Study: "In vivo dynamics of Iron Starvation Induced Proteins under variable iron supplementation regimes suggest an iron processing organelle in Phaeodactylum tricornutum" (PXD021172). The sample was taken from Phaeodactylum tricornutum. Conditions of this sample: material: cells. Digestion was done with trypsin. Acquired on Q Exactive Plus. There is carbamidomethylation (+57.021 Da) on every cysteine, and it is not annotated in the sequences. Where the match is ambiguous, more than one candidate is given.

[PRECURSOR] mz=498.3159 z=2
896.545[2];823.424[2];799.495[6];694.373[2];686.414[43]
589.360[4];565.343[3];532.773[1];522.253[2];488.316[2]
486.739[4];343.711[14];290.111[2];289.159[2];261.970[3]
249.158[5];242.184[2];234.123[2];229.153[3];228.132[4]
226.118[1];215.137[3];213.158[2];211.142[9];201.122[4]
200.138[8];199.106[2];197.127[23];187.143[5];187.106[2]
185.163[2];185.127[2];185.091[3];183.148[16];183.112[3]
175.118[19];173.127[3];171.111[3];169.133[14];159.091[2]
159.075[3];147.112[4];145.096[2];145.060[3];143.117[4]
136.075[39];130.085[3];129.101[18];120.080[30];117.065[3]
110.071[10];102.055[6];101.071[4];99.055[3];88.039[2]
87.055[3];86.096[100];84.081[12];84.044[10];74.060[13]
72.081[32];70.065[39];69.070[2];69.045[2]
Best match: VPLPTISLR
Match confidence: 0.99
Not ruled out: none close
Modifications: none
Molecular formula: C46H82N12O12
Matched intensity: 62%
Bonds covered: 6 of 8
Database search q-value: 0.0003
Neutral mass: 994.617 Da
Order not fixed by the main ion series: I6-L8
Peak labels:
imm P: 70.065
imm V: 72.081
imm T: 74.060
imm L/I: 86.096
a2: 169.133
internal-PT-CO: 171.111
internal-IS-CO: 173.127
y1: 175.118
internal-IS-H2O: 183.112
internal-PL-CO: 183.148
internal-TI-CO: 187.143
b2: 197.127
internal-PT: 199.106
internal-IS: 201.122
internal-PL: 211.142
internal-TI: 215.137
y6++: 343.711
y4: 488.316
y5: 589.360
y6: 686.414
y7: 799.495
y8: 896.545